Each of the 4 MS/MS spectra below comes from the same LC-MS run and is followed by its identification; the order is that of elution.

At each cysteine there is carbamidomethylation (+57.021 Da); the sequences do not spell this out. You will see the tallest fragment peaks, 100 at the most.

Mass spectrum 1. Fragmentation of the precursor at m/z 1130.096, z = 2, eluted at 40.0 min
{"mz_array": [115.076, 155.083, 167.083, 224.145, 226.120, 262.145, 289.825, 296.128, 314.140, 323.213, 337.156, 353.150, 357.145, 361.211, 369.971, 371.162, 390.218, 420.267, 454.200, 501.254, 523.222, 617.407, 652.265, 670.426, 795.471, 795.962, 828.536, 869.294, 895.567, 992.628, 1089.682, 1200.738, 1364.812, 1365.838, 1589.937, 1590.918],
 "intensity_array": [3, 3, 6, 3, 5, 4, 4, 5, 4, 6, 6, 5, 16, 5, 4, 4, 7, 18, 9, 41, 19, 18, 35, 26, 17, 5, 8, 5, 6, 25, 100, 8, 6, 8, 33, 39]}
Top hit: [-17.0265]-QSTGPSEPGAFQPPPKPVIVDK
Estimated probability: 90%
Not ruled out: none close
Species: Homo sapiens
Annotation: 155.083 int(GP); 226.120 int(QP); 262.145 y2+; 296.128 int(PSE-H2O); 314.140 int(PSE); 323.213 int(PPK); 357.145 b4+; 361.211 y3+; 371.162 int(GPSE); 420.267 int(PPPK); 454.200 b5+; 501.254 int(PGAFQ); 523.222 b6-H2O+; 652.265 b7-H2O+; 670.426 y6+; 795.471 y15++; 895.567 y8+; 992.628 y9+; 1089.682 y10+; 1364.812 y12+; 1589.937 y15+

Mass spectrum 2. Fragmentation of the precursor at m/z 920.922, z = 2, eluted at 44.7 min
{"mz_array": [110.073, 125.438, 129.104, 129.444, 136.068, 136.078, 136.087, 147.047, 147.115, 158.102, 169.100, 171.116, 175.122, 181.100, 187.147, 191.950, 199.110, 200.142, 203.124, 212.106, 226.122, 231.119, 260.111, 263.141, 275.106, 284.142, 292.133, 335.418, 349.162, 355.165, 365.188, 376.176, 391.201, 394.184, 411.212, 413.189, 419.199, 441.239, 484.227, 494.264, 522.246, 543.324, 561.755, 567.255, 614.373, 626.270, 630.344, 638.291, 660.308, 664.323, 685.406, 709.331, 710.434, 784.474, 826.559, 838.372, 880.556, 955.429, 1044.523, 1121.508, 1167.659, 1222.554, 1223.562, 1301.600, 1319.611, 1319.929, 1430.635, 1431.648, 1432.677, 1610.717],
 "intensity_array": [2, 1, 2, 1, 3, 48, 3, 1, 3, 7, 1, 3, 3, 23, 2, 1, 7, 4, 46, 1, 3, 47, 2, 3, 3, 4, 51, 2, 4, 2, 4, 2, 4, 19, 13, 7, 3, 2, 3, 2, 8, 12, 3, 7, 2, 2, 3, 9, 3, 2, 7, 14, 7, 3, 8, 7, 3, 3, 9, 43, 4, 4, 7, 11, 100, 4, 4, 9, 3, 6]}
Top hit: MVYQPTPWEAASDSMK
Estimated probability: 99%
Not ruled out: none close
Species: Homo sapiens
Annotation: 129.104 y1-H2O+; 136.078 imm(Y); 147.115 y1+; 171.116 int(PT-CO); 181.100 int(PT-H2O); 199.110 int(PT); 203.124 a2+; 226.122 int(QP); 231.119 b2+; 263.141 int(VY); 284.142 int(PW); 292.133 int(YQ); 365.188 y3+; 376.176 b3-H2O+; 391.201 int(VYQ); 394.184 b3+; 413.189 int(PWE); 484.227 int(PWEA); 522.246 b4+; 567.255 y5+; 638.291 y6+; 660.308 y12++; 709.331 y7+; 838.372 y8+; 1121.508 y10+; 1222.554 y11+; 1301.600 y12-H2O+; 1319.611 y12+; 1430.635 y13-NH3+; 1610.717 y14+

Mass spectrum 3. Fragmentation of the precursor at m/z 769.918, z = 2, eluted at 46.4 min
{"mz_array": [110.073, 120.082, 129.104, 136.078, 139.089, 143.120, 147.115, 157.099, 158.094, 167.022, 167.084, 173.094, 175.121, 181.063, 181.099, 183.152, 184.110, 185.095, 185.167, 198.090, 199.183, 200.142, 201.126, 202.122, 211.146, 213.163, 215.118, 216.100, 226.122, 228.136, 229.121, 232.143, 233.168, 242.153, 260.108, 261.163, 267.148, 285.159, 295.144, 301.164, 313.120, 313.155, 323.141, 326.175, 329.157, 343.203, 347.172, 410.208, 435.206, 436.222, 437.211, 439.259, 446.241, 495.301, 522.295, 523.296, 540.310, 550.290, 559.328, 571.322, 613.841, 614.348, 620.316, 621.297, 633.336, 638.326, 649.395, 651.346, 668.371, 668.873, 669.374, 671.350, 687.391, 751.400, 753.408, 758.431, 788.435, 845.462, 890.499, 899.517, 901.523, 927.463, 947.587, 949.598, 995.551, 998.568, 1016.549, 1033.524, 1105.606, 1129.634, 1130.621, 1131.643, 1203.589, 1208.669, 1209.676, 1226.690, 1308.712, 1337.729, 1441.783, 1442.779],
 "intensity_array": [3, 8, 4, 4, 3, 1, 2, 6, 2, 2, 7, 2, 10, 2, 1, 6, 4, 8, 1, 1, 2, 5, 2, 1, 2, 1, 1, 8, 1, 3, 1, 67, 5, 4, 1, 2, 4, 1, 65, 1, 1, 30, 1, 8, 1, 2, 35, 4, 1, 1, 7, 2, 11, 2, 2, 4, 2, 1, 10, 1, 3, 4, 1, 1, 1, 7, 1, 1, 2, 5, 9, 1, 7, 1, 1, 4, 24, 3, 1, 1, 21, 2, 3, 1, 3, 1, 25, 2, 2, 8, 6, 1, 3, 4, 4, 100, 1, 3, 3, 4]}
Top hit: PSQPIDLTQLVN[+0.9840]GR
Estimated probability: 99%
Not ruled out: none close
Species: Homo sapiens
Annotation: 157.099 a2+; 158.094 y1-NH3+; 167.084 b2-H2O+; 175.121 y1+; 183.152 int(PI-CO); 185.095 b2+; 185.167 int(LV-CO); 198.090 int(SQ-H2O); 201.126 int(ID-CO); 211.146 int(PI); 213.163 int(LV); 215.118 y2-NH3+; 216.100 int(SQ); 226.122 int(QP); 229.121 int(ID); 232.143 y2+; 242.153 int(QL); 285.159 a3+; 295.144 b3-H2O+; 313.155 b3+; 326.175 int(PID); 343.203 int(LTQ); 347.172 y3+; 410.208 b4+; 439.259 int(PIDL); 446.241 y4+; 495.301 a5+; 523.296 b5+; 540.310 int(PIDLT); 559.328 y5+; 620.316 b6-H2O+; 621.297 b6-NH3+; 638.326 b6+; 668.371 int(PIDLTQ); 668.873 y12-H2O++; 687.391 y6+; 751.400 b7+; 788.435 y7+; 901.523 y8+; 1016.549 y9+; 1129.634 y10+; 1208.669 y11-H2O+; 1209.676 y11-NH3+; 1226.690 y11+; 1337.729 y12-NH3+; 1441.783 y13+; 1442.779 y13+ isotope

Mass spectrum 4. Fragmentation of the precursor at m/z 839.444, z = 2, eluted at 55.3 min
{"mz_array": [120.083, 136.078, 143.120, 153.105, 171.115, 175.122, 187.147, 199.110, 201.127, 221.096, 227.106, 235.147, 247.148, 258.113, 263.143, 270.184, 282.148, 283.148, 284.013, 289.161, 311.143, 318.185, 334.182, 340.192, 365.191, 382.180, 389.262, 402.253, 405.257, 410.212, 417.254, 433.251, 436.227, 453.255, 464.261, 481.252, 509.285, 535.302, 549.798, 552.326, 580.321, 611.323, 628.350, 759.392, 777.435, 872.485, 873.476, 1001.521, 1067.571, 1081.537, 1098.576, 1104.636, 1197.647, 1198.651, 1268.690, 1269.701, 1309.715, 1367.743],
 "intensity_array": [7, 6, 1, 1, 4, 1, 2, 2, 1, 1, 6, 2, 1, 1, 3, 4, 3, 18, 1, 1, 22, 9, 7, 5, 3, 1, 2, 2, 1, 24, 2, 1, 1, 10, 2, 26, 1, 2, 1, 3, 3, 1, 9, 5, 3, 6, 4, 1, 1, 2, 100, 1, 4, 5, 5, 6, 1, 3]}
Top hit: FYVAVPEIMPELNR
Estimated probability: 99%
Not ruled out: none close
Species: Homo sapiens
Annotation: 120.083 imm(F); 136.078 imm(Y); 143.120 int(VA-CO); 171.115 int(VA); 175.122 y1+; 199.110 int(PE-CO); 227.106 int(PE); 235.147 int(YV-CO); 263.143 int(YV); 270.184 int(VAV); 283.148 a2+; 311.143 b2+; 334.182 int(YVA); 340.192 int(PEI); 402.253 y3+; 410.212 b3+; 433.251 int(YVAV); 453.255 a4+; 481.252 b4+; 552.326 a5+; 580.321 b5+; 611.323 y5-NH3+; 628.350 y5+; 759.392 y6+; 872.485 y7+; 1001.521 y8+; 1098.576 y9+; 1197.647 y10+; 1198.651 y10+ isotope; 1268.690 y11+; 1269.701 y11+ isotope; 1367.743 y12+

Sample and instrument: This sample is of Homo sapiens origin. MS2 fragmentation method: HCD.